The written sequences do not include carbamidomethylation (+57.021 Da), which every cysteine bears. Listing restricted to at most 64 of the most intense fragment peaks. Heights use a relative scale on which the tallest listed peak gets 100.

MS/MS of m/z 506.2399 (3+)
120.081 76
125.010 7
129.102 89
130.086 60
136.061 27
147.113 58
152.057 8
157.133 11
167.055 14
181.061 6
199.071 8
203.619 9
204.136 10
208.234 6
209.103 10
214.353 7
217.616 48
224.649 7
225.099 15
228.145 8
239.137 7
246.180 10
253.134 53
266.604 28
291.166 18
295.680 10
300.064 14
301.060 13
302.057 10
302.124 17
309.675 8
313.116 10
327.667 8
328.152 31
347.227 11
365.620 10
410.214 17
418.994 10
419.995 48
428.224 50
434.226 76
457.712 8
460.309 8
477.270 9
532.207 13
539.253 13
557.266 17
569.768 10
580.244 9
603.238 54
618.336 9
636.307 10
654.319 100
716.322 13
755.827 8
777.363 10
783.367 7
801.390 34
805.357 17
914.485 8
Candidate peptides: {"RAS[+79.9663]HALFPEHSGK": "very strong"}
Mods: phosphorylation on S3
Chemical formula: C63H98N21O21P
Theoretical neutral mass: 1515.6984 Da
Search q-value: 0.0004
From protein: Apoptotic chromatin condensation inducer in the nucleus (Acin1, Q9JIX8)
Organism: Mus musculus
Fragment assignments: 120.081 = immonium F | 129.102 = y1-H2O | 130.086 = y1-NH3 | 147.113 = y1 | 204.136 = y2 | 209.103 = internal HA | 217.616 = b4-H3PO4++ | 225.099 = internal HS | 228.145 = b2 | 253.134 = b5-H3PO4++ | 266.604 = b4++ | 291.166 = y3 | 302.124 = b5++ | 309.675 = b6-H3PO4++ | 327.667 = y6++ | 410.214 = y4-H2O | 428.224 = y4 | 434.226 = b4-H3PO4 | 532.207 = b4 | 539.253 = y5-H2O | 557.266 = y5 | 603.238 = b5 | 618.336 = b6-H3PO4 | 636.307 = y6-H2O | 654.319 = y6 | 716.322 = b6 | 783.367 = y7-H2O | 801.390 = y7 | 914.485 = y8

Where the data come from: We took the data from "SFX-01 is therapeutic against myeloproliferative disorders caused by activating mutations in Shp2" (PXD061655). The sample derives from Mus musculus. Experimental condition: material: CD11b+ myeloid bone marrow cells; genotype: Ptpn11 D61G heterozygous; time: 2 h; medium: serum-free medium; extract: TiO2-enriched phosphopeptides. Proteins were digested with trypsin. Recorded on Q Exactive.